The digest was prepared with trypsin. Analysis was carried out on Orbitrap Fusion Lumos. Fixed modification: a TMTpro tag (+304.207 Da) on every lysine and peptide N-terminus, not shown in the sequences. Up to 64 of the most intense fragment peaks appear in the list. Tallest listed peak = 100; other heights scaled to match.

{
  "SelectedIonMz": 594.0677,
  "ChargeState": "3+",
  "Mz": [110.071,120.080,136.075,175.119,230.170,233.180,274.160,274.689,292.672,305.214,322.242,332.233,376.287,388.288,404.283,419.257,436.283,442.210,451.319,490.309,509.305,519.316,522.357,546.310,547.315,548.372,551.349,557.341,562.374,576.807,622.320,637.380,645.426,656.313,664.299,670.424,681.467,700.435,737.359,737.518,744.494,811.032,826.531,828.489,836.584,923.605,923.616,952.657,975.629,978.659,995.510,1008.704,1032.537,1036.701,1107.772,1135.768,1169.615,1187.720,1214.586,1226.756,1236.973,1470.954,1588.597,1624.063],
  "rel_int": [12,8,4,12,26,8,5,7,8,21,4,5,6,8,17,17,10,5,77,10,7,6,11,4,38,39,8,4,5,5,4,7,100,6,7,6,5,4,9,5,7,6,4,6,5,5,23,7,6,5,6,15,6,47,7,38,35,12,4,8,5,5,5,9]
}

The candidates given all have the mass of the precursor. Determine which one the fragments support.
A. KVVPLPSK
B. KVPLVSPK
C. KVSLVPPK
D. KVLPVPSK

Answer: C, KVSLVPPK. Count the b and y ions that match: 3 for A, 5 for B, 10 for C and 3 for D.

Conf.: 0.99
Annotation:
274.689 → y2^2+
305.214 → whole tag
451.319 → y1
548.372 → y2
645.426 → y3
737.518 → b1
744.494 → y4
836.584 → b2
923.616 → b3
1008.704 → a4
1036.701 → b4
1107.772 → a5
1135.768 → b5